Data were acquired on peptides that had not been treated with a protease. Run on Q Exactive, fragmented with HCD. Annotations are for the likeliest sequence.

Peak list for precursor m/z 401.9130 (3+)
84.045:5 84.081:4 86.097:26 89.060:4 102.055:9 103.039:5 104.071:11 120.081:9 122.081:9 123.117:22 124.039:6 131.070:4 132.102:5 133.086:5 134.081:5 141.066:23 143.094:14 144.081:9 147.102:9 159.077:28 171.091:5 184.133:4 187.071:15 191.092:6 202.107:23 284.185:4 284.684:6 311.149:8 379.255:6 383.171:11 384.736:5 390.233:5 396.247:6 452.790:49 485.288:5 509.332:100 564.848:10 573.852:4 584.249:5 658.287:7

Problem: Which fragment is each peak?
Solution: 84.045: E-H2O immonium, 86.097: L/I immonium, 102.055: E immonium, 120.081: F immonium, 132.102: y1, 159.077: a2, 187.071: b2, 379.255: y6++, 452.790: y7++, 509.332: y8++, 564.848: y9-H2O++, 573.852: y9++

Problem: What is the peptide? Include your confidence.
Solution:
1. GELFLRRISL (0.99)

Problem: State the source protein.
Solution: Translation initiation factor eIF2B subunit alpha (EIF2B1, Q14232), residues 97 to 106.

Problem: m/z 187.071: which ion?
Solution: Peak m/z 187.071 -> b2: the first 2 residues (GE), charge 1+.

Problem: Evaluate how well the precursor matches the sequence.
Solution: The calculated value is m/z 401.9118, and the resulting error is +3.0 ppm.

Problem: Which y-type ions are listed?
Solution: y1, y6, y7, y8 and y9.